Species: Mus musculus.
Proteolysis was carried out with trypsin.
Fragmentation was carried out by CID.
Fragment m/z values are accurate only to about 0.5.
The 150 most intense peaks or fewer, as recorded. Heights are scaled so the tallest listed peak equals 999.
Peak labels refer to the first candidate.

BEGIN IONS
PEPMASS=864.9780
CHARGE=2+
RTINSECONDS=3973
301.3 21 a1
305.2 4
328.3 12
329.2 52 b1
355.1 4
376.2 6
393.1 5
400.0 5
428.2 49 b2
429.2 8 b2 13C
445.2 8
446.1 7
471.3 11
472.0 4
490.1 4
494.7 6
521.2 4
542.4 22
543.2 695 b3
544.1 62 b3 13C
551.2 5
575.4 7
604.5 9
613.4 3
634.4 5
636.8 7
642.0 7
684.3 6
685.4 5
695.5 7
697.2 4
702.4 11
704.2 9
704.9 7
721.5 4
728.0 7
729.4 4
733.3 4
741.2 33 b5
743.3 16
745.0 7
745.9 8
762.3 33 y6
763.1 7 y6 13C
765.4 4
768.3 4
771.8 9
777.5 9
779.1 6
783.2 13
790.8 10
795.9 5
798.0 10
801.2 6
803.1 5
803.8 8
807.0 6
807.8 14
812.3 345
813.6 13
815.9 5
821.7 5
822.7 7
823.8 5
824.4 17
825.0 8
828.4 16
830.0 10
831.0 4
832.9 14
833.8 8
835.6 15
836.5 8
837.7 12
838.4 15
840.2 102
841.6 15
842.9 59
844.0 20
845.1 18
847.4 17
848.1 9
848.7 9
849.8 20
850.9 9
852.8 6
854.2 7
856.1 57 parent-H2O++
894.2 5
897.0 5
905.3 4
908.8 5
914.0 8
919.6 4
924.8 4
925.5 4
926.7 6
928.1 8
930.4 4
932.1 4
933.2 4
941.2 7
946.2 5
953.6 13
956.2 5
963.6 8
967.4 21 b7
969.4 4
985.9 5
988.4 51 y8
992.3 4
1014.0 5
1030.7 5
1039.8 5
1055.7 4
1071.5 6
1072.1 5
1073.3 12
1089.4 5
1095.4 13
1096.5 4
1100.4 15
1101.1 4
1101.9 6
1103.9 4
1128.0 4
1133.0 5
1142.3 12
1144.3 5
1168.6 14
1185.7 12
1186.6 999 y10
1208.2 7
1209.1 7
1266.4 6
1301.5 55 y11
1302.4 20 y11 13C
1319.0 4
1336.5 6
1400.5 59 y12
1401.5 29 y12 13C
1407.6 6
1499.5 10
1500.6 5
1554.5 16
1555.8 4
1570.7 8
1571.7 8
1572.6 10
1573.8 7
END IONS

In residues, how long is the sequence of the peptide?
The peptide is 13 residues long.

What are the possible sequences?
[TMT6plex]-VVDPTPEQLQAFR
ID confidence: 99%